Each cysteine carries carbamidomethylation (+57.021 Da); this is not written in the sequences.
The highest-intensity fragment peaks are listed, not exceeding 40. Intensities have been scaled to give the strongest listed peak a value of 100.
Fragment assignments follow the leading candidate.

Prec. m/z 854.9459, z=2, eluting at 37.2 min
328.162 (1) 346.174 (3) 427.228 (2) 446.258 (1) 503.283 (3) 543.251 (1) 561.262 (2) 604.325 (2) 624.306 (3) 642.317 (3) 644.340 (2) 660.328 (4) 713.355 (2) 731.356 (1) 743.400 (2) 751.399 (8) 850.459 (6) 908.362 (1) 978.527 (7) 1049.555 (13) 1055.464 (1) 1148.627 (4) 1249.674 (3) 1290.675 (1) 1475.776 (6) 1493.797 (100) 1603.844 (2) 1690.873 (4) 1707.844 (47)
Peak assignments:
int PFT-H2O: 328.16
int PFT: 346.17
y_4+: 446.26
y_5+: 503.28
b_5-H2O+: 543.25
b_5+: 561.26
y_6+: 604.33
b_6-H2O+: 642.32
int PFTVAQ: 644.34
b_6+: 660.33
b_7-H2O+: 713.36
b_7+: 731.36
y_7+: 751.40
y_8+: 850.46
y_9+: 978.53
y_10+: 1049.56
y_11+: 1148.63
y_12+: 1249.67
y_14-H2O+: 1475.78
y_14+: 1493.80
y_15-H2O+: 1603.84
Match: SQPFTVAQVFTGIEGK [confident]
Modifications: none
Mass error: -3.5 ppm
Intensity explained: 74%
Bond coverage: 10 of 15
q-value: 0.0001
From protein: ATP synthase subunit beta (PDIGIT_LOCUS4140, A0A9W4U8R2)
Specificity: one end was not made by the enzyme
Order not shown by the fragments: S1-Q2, P3-F4, I13-K16

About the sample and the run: Taxon: Periconia digitata. Sample conditions: strain: Y3 (CNCM I-4278); material: mycelium. Enzyme used for proteolysis: trypsin. The instrument used was timsTOF Pro.